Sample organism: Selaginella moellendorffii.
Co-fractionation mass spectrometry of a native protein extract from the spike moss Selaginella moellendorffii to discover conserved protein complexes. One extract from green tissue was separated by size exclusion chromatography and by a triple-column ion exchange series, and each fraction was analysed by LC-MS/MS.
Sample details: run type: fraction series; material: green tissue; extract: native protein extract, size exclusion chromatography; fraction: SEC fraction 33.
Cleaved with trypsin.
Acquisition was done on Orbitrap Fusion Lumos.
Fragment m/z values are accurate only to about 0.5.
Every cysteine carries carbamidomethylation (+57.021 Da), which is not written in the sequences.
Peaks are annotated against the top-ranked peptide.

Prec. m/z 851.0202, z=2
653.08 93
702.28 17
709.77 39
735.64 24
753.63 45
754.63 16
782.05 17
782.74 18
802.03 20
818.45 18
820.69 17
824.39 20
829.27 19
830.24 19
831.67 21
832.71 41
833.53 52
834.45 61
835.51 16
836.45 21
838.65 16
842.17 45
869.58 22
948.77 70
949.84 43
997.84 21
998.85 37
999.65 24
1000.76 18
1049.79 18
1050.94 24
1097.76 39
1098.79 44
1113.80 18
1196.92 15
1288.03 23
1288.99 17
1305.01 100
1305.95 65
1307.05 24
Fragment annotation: 948.77 y9, 1049.79 y10, 1305.01 y13, 653.08 y13^2, 709.77 y14^2, 753.63 b8, 1288.03 b13, 735.64 b8-18, 832.71 b9-18, 842.17 precursor-18^2, 949.84 y9 isotope, 1288.99 b13 isotope, 1305.95 y13 isotope
Best match: GLILPSATPPLVQPLGK [probable, 90%]
Modifications: none
Elemental formula: C80H137N19O21
Theoretical neutral mass: 1700.0236 Da
Mass error: +1.3 ppm
Protein: beta-glucosidase (SELMODRAFT_151109, D8RYS2)
Taxon: Selaginella moellendorffii